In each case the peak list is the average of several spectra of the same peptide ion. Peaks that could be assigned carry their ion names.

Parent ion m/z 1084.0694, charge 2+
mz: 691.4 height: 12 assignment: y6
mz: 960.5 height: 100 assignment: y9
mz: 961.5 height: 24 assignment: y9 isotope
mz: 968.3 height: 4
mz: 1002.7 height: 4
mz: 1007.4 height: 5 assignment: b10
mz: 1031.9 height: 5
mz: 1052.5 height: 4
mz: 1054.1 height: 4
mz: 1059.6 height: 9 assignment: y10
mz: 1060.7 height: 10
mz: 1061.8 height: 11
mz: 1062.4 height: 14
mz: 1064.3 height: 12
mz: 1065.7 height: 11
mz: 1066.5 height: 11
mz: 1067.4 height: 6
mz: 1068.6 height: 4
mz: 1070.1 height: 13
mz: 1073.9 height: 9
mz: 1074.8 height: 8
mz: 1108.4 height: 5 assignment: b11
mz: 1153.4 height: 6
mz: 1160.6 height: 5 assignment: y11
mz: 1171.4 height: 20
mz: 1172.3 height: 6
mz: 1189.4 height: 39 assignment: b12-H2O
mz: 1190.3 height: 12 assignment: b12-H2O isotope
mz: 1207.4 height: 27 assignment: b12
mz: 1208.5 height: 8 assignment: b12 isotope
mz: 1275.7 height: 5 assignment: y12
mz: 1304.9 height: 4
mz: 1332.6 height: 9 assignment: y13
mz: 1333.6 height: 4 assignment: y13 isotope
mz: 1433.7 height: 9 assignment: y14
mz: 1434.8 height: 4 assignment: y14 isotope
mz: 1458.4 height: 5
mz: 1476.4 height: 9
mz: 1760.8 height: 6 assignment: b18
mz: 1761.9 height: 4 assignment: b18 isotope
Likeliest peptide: STTISMITGDTVPTAGQVFLK
Probability correct: 0.90
Calculated monoisotopic mass: 2166.1242 Da | Residues the ladder does not order: S1-I7, P13-A15, G16-V18, F19-K21

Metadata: organism=Rattus norvegicus. The experiment used CID for fragmentation. Fragment m/z values are accurate only to about 0.5.